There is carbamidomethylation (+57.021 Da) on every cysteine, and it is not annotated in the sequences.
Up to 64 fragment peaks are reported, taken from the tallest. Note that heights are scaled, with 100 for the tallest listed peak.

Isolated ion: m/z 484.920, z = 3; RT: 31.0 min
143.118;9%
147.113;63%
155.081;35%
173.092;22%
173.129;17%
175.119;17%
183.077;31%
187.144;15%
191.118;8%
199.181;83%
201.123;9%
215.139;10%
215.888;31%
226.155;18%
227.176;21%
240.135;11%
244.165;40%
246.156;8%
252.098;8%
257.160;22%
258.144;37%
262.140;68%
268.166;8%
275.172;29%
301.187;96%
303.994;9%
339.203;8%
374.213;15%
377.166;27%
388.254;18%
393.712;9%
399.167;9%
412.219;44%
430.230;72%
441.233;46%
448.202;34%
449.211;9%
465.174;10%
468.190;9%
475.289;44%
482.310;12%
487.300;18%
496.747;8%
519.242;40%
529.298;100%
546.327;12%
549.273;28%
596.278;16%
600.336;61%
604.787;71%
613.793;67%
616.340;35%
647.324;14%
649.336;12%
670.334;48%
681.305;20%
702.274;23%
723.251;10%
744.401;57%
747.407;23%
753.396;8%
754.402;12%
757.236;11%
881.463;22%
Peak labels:
* 199.181 = a2
* 604.787 = y10-H2O++
* 613.793 = y10++
* 744.401 = y6
* 670.334 = y11++
* 441.233 = y7++
* 616.340 = y5
* 549.273 = y9++
* 881.463 = y7
* 227.176 = b2
* 487.300 = y4
* 175.119 = y1
* 374.213 = y3
* 246.156 = y2
* 496.747 = y8-H2O++
Suggested sequence: LLESEHQELQAR [secure, 99%]
Modifications: none; Calculated mass: 1451.7369 Da; Backbone bonds with an ion: 10 of 11; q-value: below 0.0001; Order taken from the database: S4-E5

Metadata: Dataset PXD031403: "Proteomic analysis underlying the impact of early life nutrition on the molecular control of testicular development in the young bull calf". Derived from Bos taurus. Recorded for this sample: material: testes parenchyma. Proteolysis was carried out with trypsin. Instrument: Q Exactive, HCD.